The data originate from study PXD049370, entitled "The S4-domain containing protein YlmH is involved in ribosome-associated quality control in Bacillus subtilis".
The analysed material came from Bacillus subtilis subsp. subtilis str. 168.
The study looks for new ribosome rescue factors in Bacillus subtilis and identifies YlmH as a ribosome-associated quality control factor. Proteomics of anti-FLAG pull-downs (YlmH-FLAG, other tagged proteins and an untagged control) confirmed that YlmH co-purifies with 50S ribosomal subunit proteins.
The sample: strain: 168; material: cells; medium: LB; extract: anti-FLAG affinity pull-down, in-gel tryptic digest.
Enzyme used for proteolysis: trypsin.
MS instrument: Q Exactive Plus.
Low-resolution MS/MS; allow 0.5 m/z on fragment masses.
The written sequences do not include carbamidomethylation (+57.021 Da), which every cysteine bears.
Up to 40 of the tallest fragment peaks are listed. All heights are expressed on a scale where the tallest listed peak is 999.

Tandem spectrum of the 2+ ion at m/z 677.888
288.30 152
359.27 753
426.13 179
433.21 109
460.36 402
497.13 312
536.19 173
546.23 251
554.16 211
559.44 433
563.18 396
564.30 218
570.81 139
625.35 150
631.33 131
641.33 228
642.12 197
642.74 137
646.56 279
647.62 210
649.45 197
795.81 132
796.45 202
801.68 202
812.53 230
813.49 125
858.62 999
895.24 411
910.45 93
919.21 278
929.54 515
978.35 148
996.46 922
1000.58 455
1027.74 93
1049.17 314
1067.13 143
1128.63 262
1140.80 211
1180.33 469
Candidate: [+42.0106]-ALQAAGLEVTAIR
Confidence: 0.85
Mods: acetylation on the N-terminus
Elemental formula: C59H103N17O19
Calculated mass: 1353.7616 Da
Matched intensity: 59%
Cleavages seen: 9 of 12
Organism: Bacillus subtilis
Observed mass: 1353.761 Da
Labelled peaks:
| m/z | ion |
|---|---|
| 288.30 | y2 +IR |
| 359.27 | y3 +A |
| 460.36 | y4 +T |
| 559.44 | y5 +V |
| 801.68 | y7 +LE |
| 858.62 | y8 +G |
| 929.54 | y9 +A |
| 1000.58 | y10 +A |
| 1128.63 | y11 +Q |
| 426.13 | b4 |
| 497.13 | b5 +A |
| 554.16 | b6 +G |
| 796.45 | b8 +LE |
| 895.24 | b9 +V |
| 996.46 | b10 +T |
| 536.19 | b6-H2O |
| 649.45 | b7-H2O |